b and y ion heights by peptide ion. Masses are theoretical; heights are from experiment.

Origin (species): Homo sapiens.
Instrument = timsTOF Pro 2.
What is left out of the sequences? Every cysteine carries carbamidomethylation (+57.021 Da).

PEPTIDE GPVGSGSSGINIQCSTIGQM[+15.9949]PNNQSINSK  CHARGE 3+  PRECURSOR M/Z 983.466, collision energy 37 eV
[348.188,73] "y3"
[548.304,73] "y5"
[574.772,79] "y10++"
[629.289,64] "b8"
[638.801,85] "y11++"
[667.312,48] "y12++"
[676.362,48] "y6"
[686.310,43] "b9"
[723.854,100] "y13++"
[774.378,62] "y14++"
[790.405,57] "y7"
[799.394,51] "b10"
[897.909,74] "y16++"
[913.437,60] "b11"
[1001.501,20] "y9"
[1018.480,46] "y18++"
[1026.521,39] "b12"
[1148.536,25] "y10"
[1276.595,34] "y11"
[1333.616,25] "y12"

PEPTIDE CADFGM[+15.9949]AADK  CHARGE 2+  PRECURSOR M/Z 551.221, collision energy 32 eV
[232.075,61] "b2"
[333.177,55] "y3"
[347.102,92] "b3"
[404.214,10] "y4"
[494.170,71] "b4"
[551.192,32] "b5"
[551.249,35] "y5"
[608.271,87] "y6"
[698.227,46] "b6"
[755.339,62] "y7"
[840.302,33] "b8"
[870.366,100] "y8"
[941.403,37] "y9"
[955.328,38] "b9"

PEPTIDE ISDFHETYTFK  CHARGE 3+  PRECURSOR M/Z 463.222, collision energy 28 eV
[294.181,59] "y2"
[395.229,45] "y3"
[463.219,83] "b4"
[463.224,75] "y7++"
[536.759,84] "y8++"
[558.292,26] "y4"
[594.272,57] "y9++"
[637.788,81] "y10++"
[659.340,38] "y5"
[788.383,100] "y6"
[830.368,51] "b7"
[925.441,43] "y7"

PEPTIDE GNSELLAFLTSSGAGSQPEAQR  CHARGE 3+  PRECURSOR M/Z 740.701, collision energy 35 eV
[503.257,72] "y4"
[544.260,71] "y11++"
[600.310,100] "y5"
[638.300,92] "y13++"
[768.376,88] "y15++"
[815.401,92] "y7"
[832.420,35] "b8"
[872.422,65] "y8"
[943.459,43] "y9"
[1000.481,43] "y10"
[1087.513,29] "y11"

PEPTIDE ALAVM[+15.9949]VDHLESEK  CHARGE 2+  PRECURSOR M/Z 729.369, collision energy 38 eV
[256.166,82] "b3"
[276.155,93] "y2"
[363.187,90] "y3"
[492.230,91] "y4"
[502.269,74] "b5"
[605.314,41] "y5"
[742.373,66] "y6"
[853.424,45] "b8"
[857.400,100] "y7"
[956.468,77] "y8"
[1103.504,70] "y9"
[1182.582,65] "b11"
[1273.609,74] "y11"

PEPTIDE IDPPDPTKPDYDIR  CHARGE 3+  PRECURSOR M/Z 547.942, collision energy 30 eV
[288.203,81] "y2"
[552.788,70] "y9++"
[566.293,56] "y4"
[635.304,28] "b6"
[658.828,100] "y11++"
[707.354,52] "y12++"
[736.351,88] "b7"
[778.373,67] "y6"
[906.468,88] "y7"

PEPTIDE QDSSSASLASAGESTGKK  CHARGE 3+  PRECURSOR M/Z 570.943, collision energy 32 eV
[244.093,16] "b2"
[275.208,33] "y2"
[389.209,37] "y8++"
[432.725,46] "y9++"
[433.277,28] "y4"
[468.243,37] "y10++"
[520.309,19] "y5"
[568.301,53] "y12++"
[576.226,28] "b6"
[603.820,38] "y13++"
[647.336,35] "y14++"
[649.352,30] "y6"
[663.258,17] "b7"
[690.852,8] "y15++"
[706.373,100] "y7"
[734.368,32] "y16++"
[777.410,26] "y8"
[864.442,17] "y9"
[935.479,35] "y10"
[1048.563,31] "y11"

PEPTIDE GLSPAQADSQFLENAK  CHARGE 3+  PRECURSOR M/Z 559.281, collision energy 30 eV
[361.198,54] "y6++"
[426.235,56] "b5"
[461.235,60] "y4"
[554.293,32] "b6"
[574.320,100] "y5"
[625.330,35] "b7"
[625.804,55] "y11++"
[661.323,73] "y12++"
[709.849,54] "y13++"
[721.388,66] "y6"
[740.357,24] "b8"
[753.365,68] "y14++"
[827.389,25] "b9"
[849.446,19] "y7"
[936.479,39] "y8"
[955.448,33] "b10"
[1051.505,16] "y9"
[1122.543,3] "y10"
[1250.601,24] "y11"

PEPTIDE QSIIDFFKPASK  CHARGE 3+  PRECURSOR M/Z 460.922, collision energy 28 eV
[329.182,100] "b3"
[530.330,65] "y5"
[626.850,83] "y11++"
[677.398,64] "y6"
[939.493,86] "y8"

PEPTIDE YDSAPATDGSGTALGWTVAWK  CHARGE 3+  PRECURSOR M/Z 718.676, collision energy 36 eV
[279.098,7] "b2"
[333.192,17] "y2"
[366.130,10] "b3"
[395.716,1] "y6++"
[404.229,15] "y3"
[424.227,1] "y7++"
[437.167,16] "b4"
[480.769,6] "y8++"
[503.298,21] "y4"
[516.287,2] "y9++"
[534.219,8] "b5"
[566.811,2] "y10++"
[595.322,2] "y11++"
[604.345,25] "y5"
[605.257,8] "b6"
[638.838,3] "y12++"
[667.349,2] "y13++"
[706.304,7] "b7"
[724.862,3] "y14++"
[775.386,2] "y15++"
[790.425,27] "y6"
[810.904,2] "y16++"
[821.331,2] "b8"
[847.446,100] "y7"
[859.431,18] "y17++"
[878.353,5] "b9"
[894.949,4] "y18++"
[938.465,2] "y19++"
[960.530,30] "y8"
[965.385,6] "b10"
[1022.406,6] "b11"
[1031.567,17] "y9"
[1123.454,6] "b12"
[1132.615,3] "y10"
[1189.636,4] "y11"
[1194.491,6] "b13"
[1276.668,1] "y12"
[1307.575,1] "b14"
[1333.690,2] "y13"
[1364.596,2] "b15"
[1448.717,2] "y14"
[1620.802,2] "y16"

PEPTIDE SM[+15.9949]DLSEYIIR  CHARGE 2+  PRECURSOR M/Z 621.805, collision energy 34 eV
[235.075,21] "b2"
[288.203,6] "y2"
[350.102,21] "b3"
[401.287,19] "y3"
[463.186,12] "b4"
[550.218,11] "b5"
[564.350,28] "y4"
[693.393,27] "y5"
[780.425,100] "y6"
[842.324,9] "b7"
[893.509,12] "y7"
[1008.536,27] "y8"

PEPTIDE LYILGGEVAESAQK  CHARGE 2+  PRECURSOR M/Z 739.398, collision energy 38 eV
[277.155,100] "b2"
[390.239,48] "b3"
[433.241,58] "y4"
[560.344,65] "b5"
[633.320,38] "y6"
[732.389,52] "y7"
[975.474,91] "y10"
[1088.558,87] "y11"